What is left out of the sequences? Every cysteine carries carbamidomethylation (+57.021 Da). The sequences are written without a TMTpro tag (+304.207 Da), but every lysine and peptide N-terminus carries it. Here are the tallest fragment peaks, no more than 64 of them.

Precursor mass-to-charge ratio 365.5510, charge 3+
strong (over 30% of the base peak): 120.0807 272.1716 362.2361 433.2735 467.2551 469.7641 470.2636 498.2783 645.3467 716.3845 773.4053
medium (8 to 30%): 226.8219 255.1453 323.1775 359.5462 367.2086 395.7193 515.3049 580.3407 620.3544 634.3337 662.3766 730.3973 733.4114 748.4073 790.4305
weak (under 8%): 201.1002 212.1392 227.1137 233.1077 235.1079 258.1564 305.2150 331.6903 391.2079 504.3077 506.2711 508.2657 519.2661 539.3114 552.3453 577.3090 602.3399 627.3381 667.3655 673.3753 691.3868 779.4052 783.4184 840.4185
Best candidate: GAFSRPR
Probability correct: 99%
Competing matches: none
Calculated monoisotopic mass: 1093.6317 Da; Precursor mass error: -0.5 ppm; Share of listed intensity explained: 57%; Protein match: Cell shape-determining protein MreB (mreB, Q6MMA0); Position in protein: 104-110; Organism: Bdellovibrio bacteriovorus; Neutral mass: 1093.631 Da
Peak identities: imm(F) 120.0807, internal FS 235.1079, y2-NH3 255.1453, y4++ 258.1564, y2 272.1716, intact tag 305.2150, y5-NH3++ 323.1775, y5++ 331.6903, precursor-H2O+++ 359.5462, b1 362.2361, y6++ 367.2086, internal FSR 391.2079, b2 433.2735, y4-NH3 498.2783, y4 515.3049, a3 552.3453, b3 580.3407, y5-NH3 645.3467, y5 662.3766, y6-NH3 716.3845, y6 733.4114

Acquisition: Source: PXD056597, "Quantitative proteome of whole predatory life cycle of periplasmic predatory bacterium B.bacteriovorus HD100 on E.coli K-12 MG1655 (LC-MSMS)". Sample source (organism): Bdellovibrio bacteriovorus HD100. Recorded for this sample: strain: HD100 and K-12 MG1655; material: cell pellet; genotype: wild type; medium: Ca/HEPES buffer. Digestion was done with trypsin. Spectra from Orbitrap Fusion Lumos.